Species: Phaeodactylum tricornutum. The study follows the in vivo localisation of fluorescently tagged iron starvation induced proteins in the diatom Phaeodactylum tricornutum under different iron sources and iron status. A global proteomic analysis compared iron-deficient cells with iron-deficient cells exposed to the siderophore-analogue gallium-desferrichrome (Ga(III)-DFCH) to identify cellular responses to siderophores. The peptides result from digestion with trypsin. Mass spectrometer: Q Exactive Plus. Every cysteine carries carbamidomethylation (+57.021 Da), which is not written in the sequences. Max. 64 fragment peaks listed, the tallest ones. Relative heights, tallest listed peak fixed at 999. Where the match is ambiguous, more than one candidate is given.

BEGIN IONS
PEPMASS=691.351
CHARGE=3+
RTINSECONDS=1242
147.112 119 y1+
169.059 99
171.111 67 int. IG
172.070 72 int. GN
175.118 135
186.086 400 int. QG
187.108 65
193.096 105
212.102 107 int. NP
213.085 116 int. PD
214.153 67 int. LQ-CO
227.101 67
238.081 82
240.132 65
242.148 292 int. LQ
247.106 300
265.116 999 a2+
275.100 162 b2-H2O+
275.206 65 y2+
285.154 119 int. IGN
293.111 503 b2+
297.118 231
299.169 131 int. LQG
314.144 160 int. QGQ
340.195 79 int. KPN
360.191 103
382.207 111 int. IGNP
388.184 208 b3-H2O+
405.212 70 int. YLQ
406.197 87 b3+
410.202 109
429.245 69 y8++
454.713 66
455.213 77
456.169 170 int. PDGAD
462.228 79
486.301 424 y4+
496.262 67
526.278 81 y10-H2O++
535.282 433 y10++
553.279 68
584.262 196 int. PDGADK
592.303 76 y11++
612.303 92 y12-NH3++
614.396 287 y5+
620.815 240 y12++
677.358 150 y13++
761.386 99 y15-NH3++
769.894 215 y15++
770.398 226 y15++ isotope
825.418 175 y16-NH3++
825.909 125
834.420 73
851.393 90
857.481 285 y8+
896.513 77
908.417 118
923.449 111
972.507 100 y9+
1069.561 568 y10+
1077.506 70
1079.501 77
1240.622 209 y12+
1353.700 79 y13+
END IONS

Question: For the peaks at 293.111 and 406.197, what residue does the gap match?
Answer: It works out to 113.086, which fits leucine or isoleucine (L/I) (residue mass 113.084).

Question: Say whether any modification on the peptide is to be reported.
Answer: No, nothing to report.

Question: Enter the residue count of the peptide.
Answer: It contains 19 residues.

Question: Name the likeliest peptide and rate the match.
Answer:
1. EYLQGQIGNPDGADKPNKK, 99%

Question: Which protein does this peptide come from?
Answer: fructose-bisphosphate aldolase (FbaC1, Q84XB5), residues 351 to 369; it is shared, with other genes numbering 1.

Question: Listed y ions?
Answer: y1, y2, y4, y5, y8, y9, y10, y11, y12, y13 and y15.